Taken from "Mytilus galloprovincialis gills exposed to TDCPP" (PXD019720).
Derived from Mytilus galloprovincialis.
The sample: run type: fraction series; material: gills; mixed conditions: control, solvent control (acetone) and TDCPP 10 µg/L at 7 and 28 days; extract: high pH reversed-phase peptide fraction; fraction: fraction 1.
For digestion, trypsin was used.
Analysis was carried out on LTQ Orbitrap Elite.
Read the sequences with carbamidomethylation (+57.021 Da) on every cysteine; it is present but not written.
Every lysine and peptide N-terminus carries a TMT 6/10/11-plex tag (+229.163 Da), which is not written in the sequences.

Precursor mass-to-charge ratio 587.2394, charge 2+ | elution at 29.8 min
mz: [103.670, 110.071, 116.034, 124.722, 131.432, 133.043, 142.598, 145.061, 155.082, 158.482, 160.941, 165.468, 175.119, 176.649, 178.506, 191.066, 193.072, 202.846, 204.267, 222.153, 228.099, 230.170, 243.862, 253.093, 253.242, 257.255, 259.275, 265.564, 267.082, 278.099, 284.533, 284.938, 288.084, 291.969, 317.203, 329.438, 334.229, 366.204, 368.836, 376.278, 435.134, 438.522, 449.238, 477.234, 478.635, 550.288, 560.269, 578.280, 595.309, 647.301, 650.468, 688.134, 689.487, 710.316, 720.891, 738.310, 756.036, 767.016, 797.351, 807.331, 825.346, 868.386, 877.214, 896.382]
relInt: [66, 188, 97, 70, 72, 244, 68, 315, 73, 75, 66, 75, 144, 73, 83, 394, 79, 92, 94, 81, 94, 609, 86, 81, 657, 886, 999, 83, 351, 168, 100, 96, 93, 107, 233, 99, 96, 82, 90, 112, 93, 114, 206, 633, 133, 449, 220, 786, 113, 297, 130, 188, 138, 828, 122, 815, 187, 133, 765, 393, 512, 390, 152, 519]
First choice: SCTCSASGD, very strong
Modified residues: only the fixed ones; Chemical formula: C40[13C]4H73N12[15N]O20S2; Error: +0.1 ppm; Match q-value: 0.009; Precursor neutral mass: 1172.464 Da
Identified fragments: 191.066: y(2), 278.099: y(3), 317.203: b(1), 477.234: b(2), 578.280: b(3), 738.310: b(4), 825.346: b(5), 896.382: b(6), 116.034: y(1)-H2O, 560.269: b(3)-H2O, 807.331: b(5)-H2O, 449.238: a(2), 550.288: a(3), 710.316: a(4), 797.351: a(5), 868.386: a(6), 133.043: imm. C(cam), 230.170: whole tag